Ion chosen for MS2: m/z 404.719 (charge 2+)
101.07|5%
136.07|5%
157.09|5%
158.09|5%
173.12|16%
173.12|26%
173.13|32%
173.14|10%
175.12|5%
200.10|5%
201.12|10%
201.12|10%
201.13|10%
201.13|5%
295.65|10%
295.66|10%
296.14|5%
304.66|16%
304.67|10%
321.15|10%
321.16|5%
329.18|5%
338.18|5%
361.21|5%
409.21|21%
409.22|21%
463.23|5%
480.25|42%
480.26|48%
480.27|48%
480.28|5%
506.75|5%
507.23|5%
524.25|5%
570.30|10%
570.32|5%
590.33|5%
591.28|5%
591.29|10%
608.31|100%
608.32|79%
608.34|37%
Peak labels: 101.07 (imm Q); 158.09 (y1-17); 173.13 (a2); 175.12 (y1); 200.10 (int(QA)); 201.12 (b2); 296.14 (y5-17^2); 304.66 (y5^2); 321.16 (y2-17); 329.18 (b3); 338.18 (y2); 361.21 (y6^2); 409.22 (y3); 463.23 (y4-17); 480.26 (y4); 591.29 (y5-17); 608.31 (y5)
Candidates, best first:
- SLQAAYR, 99%
Backbone bonds with an ion: 6 of 6
Protein: Uncharacterized protein (CHLRE_02g111450v5, A8I382)
Location: 163-169
Precursor neutral mass: 807.423 Da

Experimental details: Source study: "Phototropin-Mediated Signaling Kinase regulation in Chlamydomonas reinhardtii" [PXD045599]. organism=Chlamydomonas reinhardtii. Proteolytic enzyme: trypsin. Tandem mass spectra were obtained on TripleTOF 5600.